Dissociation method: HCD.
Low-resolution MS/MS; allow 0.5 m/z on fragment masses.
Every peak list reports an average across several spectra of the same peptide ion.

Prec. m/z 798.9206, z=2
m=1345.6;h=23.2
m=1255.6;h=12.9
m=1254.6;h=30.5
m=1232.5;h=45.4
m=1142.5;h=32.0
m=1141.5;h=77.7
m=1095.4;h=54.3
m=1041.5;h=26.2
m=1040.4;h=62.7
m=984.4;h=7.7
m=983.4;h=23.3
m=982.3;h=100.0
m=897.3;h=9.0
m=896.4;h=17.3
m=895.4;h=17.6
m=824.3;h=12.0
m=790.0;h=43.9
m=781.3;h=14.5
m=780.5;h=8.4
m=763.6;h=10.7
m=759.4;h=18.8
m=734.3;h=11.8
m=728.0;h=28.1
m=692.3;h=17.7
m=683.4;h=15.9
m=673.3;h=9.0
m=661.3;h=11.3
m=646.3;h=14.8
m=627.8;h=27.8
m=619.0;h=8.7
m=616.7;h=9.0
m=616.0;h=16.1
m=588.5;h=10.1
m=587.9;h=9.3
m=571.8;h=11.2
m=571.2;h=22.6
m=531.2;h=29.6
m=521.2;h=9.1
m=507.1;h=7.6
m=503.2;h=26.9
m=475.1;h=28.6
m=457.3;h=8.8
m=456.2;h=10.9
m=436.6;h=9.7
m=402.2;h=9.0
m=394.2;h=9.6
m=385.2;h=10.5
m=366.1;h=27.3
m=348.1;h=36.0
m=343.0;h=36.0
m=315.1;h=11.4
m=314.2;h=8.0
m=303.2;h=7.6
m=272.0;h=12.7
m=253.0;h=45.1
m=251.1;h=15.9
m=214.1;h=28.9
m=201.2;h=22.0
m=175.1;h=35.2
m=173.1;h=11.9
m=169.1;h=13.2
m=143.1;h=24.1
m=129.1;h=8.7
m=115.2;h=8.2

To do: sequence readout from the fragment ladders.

The precursor ion (m/z 798.9206, charge 2+) has a neutral mass of 1595.827 Da.

y series, read from the C-terminus, beginning at water plus a proton (19.018):
y1 175.1: +156.1 = R
y2 303.2: +128.1 = K/Q
y3 402.2: +99.0 = V
y4 531.2: +129.0 = E
y5 646.3: +115.1 = D
y6 759.4: +113.1 = L/I
y(n) 1040.4: +281.0 = an unassigned stretch
y(n) 1141.5: +101.1 = T
y(n) 1254.6: +113.1 = L/I
Going from the last y ion to the whole peptide (MH+): 342.2 = a gap that could be R + W

The b-ion series, read from the N-terminus, with a start of 1.007 (one proton):
b2 143.1: +142.1 = possibly A + A
b3 214.1: +71.0 = A
b4 343.0: +128.9 = E
b5 456.2: +113.2 = L/I

Partial sequence: <gap 142.1>AELT<gap 281.0>LDEV(K/Q)R. L stands for leucine or isoleucine, which have the same mass.

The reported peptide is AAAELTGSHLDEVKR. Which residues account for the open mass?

The gap of 142.1 is AA, calculated 142.074.
The gap of 281.0 is GSH, calculated 281.112.
Its calculated mass is 1595.827 Da, and the precursor gives 1595.827.

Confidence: very strong, 99%
Fragment matches: y1 = 175.1, y2 = 303.2, y3 = 402.2, y4 = 531.2, y5 = 646.3, y6 = 759.4, y9 = 1040.4, y10 = 1141.5, y10^2+ = 571.2, y11 = 1254.6, y11^2+ = 627.8, y12^2+ = 692.3, y13^2+ = 728.0, y14^2+ = 763.6, b2 = 143.1, b3 = 214.1, b4 = 343.0, b5 = 456.2, y3-NH3 = 385.2, a2 = 115.2, a4 = 315.1, b8-H2O or y12-H2O^2+ = 683.4, precursor-H2O^2+ = 790.0, y9 13C = 1041.5, y10 13C = 1142.5, y11 13C = 1255.6